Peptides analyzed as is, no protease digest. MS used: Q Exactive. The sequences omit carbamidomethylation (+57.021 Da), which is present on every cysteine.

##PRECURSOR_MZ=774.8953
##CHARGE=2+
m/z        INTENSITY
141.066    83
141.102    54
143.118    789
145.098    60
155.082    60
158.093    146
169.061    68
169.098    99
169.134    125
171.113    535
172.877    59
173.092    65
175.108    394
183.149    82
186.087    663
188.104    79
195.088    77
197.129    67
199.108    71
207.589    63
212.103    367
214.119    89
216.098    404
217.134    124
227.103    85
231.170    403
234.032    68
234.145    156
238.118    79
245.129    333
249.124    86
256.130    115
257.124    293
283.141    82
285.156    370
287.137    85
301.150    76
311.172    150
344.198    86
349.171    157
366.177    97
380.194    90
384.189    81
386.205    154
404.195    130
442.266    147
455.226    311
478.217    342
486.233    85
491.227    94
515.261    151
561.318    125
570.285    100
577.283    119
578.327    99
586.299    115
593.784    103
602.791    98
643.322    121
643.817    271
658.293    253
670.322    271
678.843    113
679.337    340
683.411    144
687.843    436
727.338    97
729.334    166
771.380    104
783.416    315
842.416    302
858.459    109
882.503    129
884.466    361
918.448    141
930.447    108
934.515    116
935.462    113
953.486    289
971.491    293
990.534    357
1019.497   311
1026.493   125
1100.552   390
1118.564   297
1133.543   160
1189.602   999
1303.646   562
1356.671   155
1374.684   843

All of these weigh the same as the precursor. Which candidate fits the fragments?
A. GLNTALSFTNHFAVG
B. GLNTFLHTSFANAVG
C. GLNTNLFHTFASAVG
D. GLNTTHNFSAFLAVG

Option B, GLNTFLHTSFANAVG.

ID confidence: 0.99
Annotation:
143.118	a2
158.093	internal-AN-CO
171.113	b2
175.108	y2
186.087	internal-AN
188.104	internal-NT-CO
216.098	internal-NT
249.124	internal-TF
257.124	internal-ANA
285.156	b3
386.205	b4
404.195	internal-FANA
515.261	b5-H2O
586.299	b11-H2O²⁺
643.322	b12-H2O²⁺
643.817	b12-NH3²⁺
678.843	b13-H2O²⁺
679.337	b13-NH3²⁺
687.843	b13²⁺
783.416	b7
884.466	b8
953.486	b9-H2O
971.491	b9
1100.552	b10-H2O
1118.564	b10
1189.602	b11
1303.646	b12
1356.671	b13-H2O
1374.684	b13